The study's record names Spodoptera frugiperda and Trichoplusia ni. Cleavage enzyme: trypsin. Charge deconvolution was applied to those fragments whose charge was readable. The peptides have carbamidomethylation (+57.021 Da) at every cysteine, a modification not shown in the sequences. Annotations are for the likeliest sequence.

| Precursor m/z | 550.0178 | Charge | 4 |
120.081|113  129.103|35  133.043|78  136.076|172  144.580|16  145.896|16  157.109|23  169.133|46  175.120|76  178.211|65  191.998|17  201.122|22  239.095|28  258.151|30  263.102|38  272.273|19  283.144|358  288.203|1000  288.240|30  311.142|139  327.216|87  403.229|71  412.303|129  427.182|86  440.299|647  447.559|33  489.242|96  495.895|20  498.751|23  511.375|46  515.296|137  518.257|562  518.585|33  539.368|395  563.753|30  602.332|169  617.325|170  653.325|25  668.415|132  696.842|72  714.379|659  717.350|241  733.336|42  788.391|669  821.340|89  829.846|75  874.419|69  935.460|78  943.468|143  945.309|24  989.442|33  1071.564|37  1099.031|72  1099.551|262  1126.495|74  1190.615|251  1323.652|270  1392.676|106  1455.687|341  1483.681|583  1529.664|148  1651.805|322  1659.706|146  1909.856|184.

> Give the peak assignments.
y1 175.120, y2 288.203, y3 403.229, y4 518.257, y5 617.325, y6 714.379, y7 874.419, y8 989.442, y9 1126.495, y9 2+ 563.753, y12 1529.664, y13 2+ 829.846, b3 327.216, b4 440.299, b5 539.368, b6 668.415, b8 943.468, b9 1071.564, b11 1323.652, b12 1483.681, b16 1909.856, y1-H2O 157.109, y13-NH3 2+ 821.340, b10-H2O 1190.615, b11-H2O 2+ 653.325, b12-H2O 2+ 733.336, a4 412.303, a5 511.375, a12 1455.687, p 2+ 1099.031, int(PVDD) 427.182, Imm-C(cam) 133.043

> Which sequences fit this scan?
  RIGLVECDKHDCPVDDIR: firm